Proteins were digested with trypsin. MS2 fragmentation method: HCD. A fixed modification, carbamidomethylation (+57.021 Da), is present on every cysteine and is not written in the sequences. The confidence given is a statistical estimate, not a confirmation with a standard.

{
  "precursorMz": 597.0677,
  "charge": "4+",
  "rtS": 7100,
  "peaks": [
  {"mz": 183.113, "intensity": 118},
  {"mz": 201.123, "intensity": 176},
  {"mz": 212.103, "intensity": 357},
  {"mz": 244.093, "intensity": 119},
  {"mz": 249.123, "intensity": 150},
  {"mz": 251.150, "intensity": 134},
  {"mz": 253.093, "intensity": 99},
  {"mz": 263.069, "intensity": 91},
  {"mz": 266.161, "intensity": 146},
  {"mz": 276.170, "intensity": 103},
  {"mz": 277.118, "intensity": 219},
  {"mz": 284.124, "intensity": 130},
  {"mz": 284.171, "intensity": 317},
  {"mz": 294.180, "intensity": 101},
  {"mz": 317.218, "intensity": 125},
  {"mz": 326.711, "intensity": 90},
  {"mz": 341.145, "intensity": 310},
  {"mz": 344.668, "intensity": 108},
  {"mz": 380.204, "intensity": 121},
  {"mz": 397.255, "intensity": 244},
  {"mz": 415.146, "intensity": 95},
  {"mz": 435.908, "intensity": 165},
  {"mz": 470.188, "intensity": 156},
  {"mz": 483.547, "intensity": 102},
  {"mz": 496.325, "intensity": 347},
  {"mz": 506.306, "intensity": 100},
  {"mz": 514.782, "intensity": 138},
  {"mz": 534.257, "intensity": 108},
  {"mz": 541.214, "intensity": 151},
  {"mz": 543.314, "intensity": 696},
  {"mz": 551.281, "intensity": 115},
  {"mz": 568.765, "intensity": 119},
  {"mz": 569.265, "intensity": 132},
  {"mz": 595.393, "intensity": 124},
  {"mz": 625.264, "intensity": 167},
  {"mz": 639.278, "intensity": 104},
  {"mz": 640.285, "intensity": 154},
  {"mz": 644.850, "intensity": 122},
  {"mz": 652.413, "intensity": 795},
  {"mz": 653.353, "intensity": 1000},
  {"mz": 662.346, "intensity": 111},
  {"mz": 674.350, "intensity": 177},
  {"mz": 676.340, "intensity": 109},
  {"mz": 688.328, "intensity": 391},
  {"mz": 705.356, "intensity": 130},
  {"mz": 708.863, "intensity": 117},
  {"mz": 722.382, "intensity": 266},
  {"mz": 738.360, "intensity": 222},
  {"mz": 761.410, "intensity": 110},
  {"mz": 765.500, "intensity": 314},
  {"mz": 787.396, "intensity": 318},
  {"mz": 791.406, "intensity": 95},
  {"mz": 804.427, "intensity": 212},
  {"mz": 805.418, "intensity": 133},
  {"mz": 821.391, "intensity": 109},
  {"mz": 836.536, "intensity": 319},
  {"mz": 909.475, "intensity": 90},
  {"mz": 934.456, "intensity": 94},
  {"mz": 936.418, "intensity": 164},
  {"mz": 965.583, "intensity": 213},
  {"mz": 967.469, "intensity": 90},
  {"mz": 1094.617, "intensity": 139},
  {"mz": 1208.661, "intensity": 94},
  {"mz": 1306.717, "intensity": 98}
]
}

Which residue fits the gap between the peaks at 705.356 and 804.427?
The gap is 99.071, which matches valine (V), residue mass 99.068.

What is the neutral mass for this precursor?
Computed: 2384.242 Da. Method: (m/z − 1.00728) × 4.

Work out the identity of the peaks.
284.171 = y2 +HK, 397.255 = y3 +L, 496.325 = y4 +V, 595.393 = y5 +V, 652.413 = y6 +G, 326.711 = y6^2, 765.500 = y7 +L, 836.536 = y8 +A, 965.583 = y9 +E, 1094.617 = y10 +E, 1208.661 = y11 +N, 653.353 = y12^2 +P, 435.908 = y12^3, 791.406 = y14^2 +FE, 705.356 = b5, 804.427 = b6 +V, 266.161 = y2-H2O, 644.850 = y12-NH3^2, 688.328 = b5-NH3, 344.668 = b5-NH3^2, 787.396 = b6-NH3, 934.456 = b7-NH3, 212.103 = int. PN, 244.093 = int. NE, 249.123 = int. FE-CO, 251.150 = int. LH, 277.118 = int. FE, 341.145 = int. EPN, 470.188 = int. EPNE

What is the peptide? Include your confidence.
  [Carbamyl]-FKEEKVFEPNEEALGVVLHK - fairly high

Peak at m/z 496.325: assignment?
What appears at m/z 496.325 is y4, namely the last 4 residues (VLHK), charge 1+.

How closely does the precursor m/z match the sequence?
Computed m/z 597.0667, giving +1.7 ppm error.

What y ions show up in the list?
y2, y3, y4, y5, y6, y7, y8, y9, y10, y11, y12 and y14.

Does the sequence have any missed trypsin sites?
2 found, after K2 and K5.